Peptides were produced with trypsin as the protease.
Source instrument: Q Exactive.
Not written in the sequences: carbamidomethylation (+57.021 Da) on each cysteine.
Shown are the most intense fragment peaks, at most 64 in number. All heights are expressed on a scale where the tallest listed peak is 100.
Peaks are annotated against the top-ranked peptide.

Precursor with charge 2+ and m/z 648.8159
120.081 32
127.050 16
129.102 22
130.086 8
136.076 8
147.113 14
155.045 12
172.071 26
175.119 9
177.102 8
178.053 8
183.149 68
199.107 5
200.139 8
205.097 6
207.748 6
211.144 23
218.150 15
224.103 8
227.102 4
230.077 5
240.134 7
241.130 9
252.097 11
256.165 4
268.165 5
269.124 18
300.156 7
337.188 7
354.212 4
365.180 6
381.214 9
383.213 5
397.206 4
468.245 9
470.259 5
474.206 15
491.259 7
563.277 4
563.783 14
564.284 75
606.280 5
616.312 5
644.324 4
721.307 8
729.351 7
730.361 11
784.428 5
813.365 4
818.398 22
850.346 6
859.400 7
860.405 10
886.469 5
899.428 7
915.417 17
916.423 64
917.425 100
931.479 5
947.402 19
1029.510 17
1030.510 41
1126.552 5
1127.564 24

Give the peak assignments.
[(120.08, "immonium F"), (129.10, "y1-H2O"), (130.09, "y1-NH3"), (136.08, "immonium Y"), (147.11, "y1"), (155.05, "b2-NH3"), (172.07, "b2"), (200.14, "y2-H2O"), (218.15, "y2"), (241.13, "a3"), (252.10, "b3-NH3"), (268.17, "int. PLG"), (269.12, "b3"), (300.16, "int. LGE"), (365.18, "y6 2+"), (381.21, "y3"), (397.21, "int. PLGE"), (468.25, "y4"), (563.28, "y10 2+"), (729.35, "y6"), (915.42, "y8"), (916.42, "b9")]

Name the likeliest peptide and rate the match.
GNPLGENFSYAK
Match confidence: 0.99